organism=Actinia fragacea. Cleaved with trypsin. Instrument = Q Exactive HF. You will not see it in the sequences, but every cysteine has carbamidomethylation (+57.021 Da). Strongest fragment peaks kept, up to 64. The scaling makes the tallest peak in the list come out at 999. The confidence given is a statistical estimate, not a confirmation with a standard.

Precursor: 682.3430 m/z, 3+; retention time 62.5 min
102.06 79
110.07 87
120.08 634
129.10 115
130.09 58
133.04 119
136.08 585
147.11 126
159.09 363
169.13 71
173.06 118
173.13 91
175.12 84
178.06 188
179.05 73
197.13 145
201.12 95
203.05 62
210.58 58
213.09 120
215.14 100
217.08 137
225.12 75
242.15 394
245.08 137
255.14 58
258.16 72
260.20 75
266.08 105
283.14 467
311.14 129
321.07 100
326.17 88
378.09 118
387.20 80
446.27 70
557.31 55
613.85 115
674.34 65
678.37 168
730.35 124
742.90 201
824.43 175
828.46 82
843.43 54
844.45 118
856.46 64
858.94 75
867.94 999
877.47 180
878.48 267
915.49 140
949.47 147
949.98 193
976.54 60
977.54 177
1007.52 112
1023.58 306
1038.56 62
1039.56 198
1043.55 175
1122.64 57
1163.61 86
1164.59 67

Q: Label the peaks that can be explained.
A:
- y_14 2+, 867.94
- F immonium, 120.08
- Y immonium, 136.08
- a_2, 283.14
- y_12 2+, 742.90
- y_15 2+ iso1, 949.98
- y_13 2+, 824.43
- y_11 2+, 678.37
- y_15 2+, 949.47
- b_2, 311.14
- C(cam) immonium, 133.04
- y_10 2+, 613.85
- y_1, 175.12
- E immonium, 102.06
- y_14-H2O 2+, 858.94
- y_7, 856.46
- y_2-NH3, 255.14
- y_9 2+, 557.31

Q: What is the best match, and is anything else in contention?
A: FYSYEELTRPTCLLPR
Confidence: almost certain, 99%

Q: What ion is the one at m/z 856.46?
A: You are looking at y_7 at m/z 856.46, which corresponds to the last 7 residues (PTCLLPR), charge 1+.

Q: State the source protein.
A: Gelsolin, cytoplasmic-like (LOC116290617, A0A6P8HEW3, Actinia tenebrosa), residues 768 to 783.

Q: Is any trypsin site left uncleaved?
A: None were missed.

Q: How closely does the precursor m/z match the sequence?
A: Expected m/z 682.3435; deviation -0.8 ppm.